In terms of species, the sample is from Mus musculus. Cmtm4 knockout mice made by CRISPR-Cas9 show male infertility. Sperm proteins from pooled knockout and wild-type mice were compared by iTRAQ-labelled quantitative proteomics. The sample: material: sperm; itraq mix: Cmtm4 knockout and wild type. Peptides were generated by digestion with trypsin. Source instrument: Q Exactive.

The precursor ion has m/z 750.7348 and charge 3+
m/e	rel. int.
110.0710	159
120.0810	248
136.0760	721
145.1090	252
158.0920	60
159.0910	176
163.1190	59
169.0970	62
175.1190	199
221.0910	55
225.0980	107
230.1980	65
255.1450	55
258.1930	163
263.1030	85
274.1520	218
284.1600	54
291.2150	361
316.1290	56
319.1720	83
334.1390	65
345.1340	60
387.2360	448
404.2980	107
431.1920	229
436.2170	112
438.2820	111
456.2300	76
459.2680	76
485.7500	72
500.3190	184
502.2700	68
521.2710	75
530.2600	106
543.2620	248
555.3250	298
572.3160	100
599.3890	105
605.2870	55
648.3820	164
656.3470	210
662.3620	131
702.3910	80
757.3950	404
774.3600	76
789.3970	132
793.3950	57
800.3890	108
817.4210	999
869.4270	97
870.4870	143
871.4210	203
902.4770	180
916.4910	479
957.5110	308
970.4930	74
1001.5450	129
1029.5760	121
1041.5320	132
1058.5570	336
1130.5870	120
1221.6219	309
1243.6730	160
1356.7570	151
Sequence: (itraq4)-EIPAFDVIYTSITISHSGR (secure)
Modified residues: an iTRAQ 4-plex tag on the N-terminus | Elemental formula: C99[13C]3H160N25[15N]O31 | Monoisotopic mass: 2249.1814 Da | Mass error: +0.5 ppm | Explained intensity: 65% | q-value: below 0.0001 | Protein match: Cilia- and flagella-associated protein 57 (Cfap57, Q9D180)
Assignments: y1 = 175.1190; y3 = 319.1720; y4 = 456.2300; y5 = 543.2620; y6 = 656.3470; y7 = 757.3950; y8 = 870.4870; y9 = 957.5110; y10 = 1058.5570; y11 = 1221.6219; b1 = 274.1520; b2 = 387.2360; b4 = 555.3250; b5 = 702.3910; b6 = 817.4210; b7 = 916.4910; b8 = 1029.5760; y1-17 = 158.0920; y10-17 = 1041.5320; y10-17^2 = 521.2710; PA internal = 169.0970; SH internal = 225.0980; FD internal = 263.1030; AFD internal = 334.1390; PAFD internal = 431.1920; PAFDV internal = 530.2600; H immonium = 110.0710; F immonium = 120.0810; Y immonium = 136.0760; cleaved tag = 145.1090